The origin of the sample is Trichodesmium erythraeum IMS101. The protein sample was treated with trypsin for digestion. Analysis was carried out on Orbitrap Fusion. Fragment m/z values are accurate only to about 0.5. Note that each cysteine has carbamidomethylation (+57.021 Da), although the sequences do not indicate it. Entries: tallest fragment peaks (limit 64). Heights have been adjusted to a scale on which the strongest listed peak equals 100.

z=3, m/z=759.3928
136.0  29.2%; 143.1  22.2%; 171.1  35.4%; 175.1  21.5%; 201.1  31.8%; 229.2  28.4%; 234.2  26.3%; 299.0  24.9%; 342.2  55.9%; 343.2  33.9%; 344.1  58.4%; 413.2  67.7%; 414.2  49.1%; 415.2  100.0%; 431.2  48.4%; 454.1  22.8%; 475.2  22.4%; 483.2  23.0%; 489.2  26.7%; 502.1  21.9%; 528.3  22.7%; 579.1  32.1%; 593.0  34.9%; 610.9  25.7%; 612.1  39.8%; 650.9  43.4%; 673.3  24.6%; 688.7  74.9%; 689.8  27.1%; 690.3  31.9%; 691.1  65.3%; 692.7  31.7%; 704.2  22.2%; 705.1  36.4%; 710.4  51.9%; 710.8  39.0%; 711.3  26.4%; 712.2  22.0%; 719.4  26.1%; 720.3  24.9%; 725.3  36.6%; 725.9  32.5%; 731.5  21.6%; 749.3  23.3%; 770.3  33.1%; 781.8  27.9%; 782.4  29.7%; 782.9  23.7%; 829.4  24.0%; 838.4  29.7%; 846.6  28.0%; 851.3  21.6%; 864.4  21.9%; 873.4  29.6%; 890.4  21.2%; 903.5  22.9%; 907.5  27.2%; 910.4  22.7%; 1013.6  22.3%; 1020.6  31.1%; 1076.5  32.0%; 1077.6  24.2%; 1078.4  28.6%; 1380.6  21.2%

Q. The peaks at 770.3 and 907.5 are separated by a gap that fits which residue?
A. Gap: 137.2 | Match: histidine (H) | Residue mass: 137.1

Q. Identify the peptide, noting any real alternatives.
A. VASDIDLLATAEGLHSHANSVR [99%]

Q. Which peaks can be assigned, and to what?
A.
143.1 a2
171.1 b2
175.1 y1
342.2 y6²⁺
475.2 y4
528.3 y5-H2O
690.3 y13²⁺
725.3 y14²⁺
770.3 y7
782.4 y15²⁺
829.4 y16-H2O²⁺
838.4 y16²⁺
890.4 y8-NH3
907.5 y8
1020.6 y9

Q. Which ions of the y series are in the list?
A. y1, y4, y6, y7, y8, y9, y13, y14, y15 and y16.

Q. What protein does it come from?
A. Histidinol dehydrogenase (hisD, Q110G8), residues 405 to 426.